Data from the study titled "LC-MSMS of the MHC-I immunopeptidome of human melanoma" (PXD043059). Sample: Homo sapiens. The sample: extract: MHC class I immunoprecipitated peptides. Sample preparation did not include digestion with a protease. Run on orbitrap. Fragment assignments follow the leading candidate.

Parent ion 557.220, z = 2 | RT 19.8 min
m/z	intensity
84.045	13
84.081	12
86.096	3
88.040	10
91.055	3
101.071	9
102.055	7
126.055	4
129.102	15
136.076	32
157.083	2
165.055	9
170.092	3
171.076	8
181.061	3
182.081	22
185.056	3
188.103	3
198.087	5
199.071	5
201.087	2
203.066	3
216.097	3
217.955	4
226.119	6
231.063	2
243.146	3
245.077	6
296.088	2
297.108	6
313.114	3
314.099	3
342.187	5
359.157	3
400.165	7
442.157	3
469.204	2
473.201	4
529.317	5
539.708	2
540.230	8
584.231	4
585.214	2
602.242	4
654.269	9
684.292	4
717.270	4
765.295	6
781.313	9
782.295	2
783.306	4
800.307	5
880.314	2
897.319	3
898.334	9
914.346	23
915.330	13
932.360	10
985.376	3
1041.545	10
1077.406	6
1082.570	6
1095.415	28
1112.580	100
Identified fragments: 182.081: y1 +Y, 297.108: y2 +D, 540.230: y4 +KD, 654.269: y5 +N, 783.306: y6 +E, 898.334: y7 +D, 985.376: y8 +S, 216.097: b2 +QS, 932.360: b8, 765.295: y6-H2O, 198.087: b2-H2O, 199.071: b2-NH3, 313.114: b3-H2O, 314.099: b3-NH3, 442.157: b4-H2O, 684.292: b6-H2O, 800.307: b7-NH3, 400.165: b7-H2O++, 914.346: b8-H2O, 915.330: b8-NH3, 101.071: a1, 188.103: a2, 359.157: int(KDD), 473.201: int(NKDD), 84.045: Imm-E-H2O, 84.081: Imm-K-NH3, 88.040: Imm-D, 102.055: Imm-E, 136.076: Imm-Y
Possible peptides:
1) QSDENKDDY 0.99
Modifications: none
Calculated monoisotopic mass: 1112.4258 Da
Bond coverage: 7 of 8
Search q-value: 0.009
From protein: Matrin-3 (MATR3, P43243)
Position in protein: 765-773
Observed mass: 1112.425 Da
Order not fixed by the main ion series: K6-D7